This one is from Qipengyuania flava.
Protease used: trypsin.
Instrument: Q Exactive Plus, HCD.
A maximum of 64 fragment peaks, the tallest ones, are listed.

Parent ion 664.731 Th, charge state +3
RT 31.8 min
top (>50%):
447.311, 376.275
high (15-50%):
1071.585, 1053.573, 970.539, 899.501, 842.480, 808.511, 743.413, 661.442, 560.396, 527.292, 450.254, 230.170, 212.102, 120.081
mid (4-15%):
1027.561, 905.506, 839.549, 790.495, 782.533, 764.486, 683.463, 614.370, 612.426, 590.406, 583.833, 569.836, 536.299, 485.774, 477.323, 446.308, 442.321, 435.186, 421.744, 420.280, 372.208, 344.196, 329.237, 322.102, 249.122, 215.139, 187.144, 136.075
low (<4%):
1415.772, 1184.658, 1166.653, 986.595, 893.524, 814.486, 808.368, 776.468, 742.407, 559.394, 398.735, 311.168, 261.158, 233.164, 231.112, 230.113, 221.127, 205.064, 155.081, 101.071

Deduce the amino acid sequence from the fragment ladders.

For precursor m/z 664.731 and charge 3+: neutral mass 1991.171 Da.

y series, read from the C-terminus, starting from water plus a proton (19.018):
y1 376.275: +357.257 = K(+229.16)
y2 447.311: +71.036 = A
y3 560.396: +113.085 = L/I
y4 661.442: +101.046 = T
y5 808.511: +147.069 = F
End of the y ladder to MH+: 1183.67 = a stretch that the mass alone does not identify

In the b series, reading runs from the N-terminus and begins at a proton (1.007):
b1 329.237: +328.230 = V with the terminal +229.16
b2 442.321: +113.084 = L/I
b4 614.370: +172.049 = tentatively D + G, order unknown
b5 743.413: +129.043 = E
b6 842.480: +99.067 = V
b7 899.501: +57.021 = G
b8 970.539: +71.038 = A
b9 1071.585: +101.046 = T
b10 1184.658: +113.073 = L/I

So far the sequence reads [TMT6plex]-VL[172.049]EVGATLFTLAK[TMT6plex], with masses in place of the unread parts. Any L could be I.

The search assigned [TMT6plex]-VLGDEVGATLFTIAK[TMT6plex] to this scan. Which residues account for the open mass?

- GD: calculated 172.048, observed 172.049
Its calculated mass is 1991.171 Da, and the precursor gives 1991.171.

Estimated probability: 0.99
Fragment assignments: 120.081 imm F | 187.144 internal TL-CO | 212.102 internal GAT-H2O | 215.139 internal TL | 221.127 internal FT-CO | 230.113 internal GAT | 230.170 cleaved tag | 231.112 internal FT-H2O | 233.164 internal LF-CO | 249.122 internal FT | 261.158 internal LF | 329.237 b1 | 376.275 y1 | 442.321 b2 | 447.311 y2 | 560.396 y3 | 614.370 b4 | 661.442 y4 | 743.413 b5 | 790.495 y5-H2O | 808.511 y5 | 814.486 a6 | 842.480 b6 | 899.501 b7 | 970.539 b8 | 1053.573 b9-H2O | 1071.585 b9 | 1166.653 b10-H2O | 1184.658 b10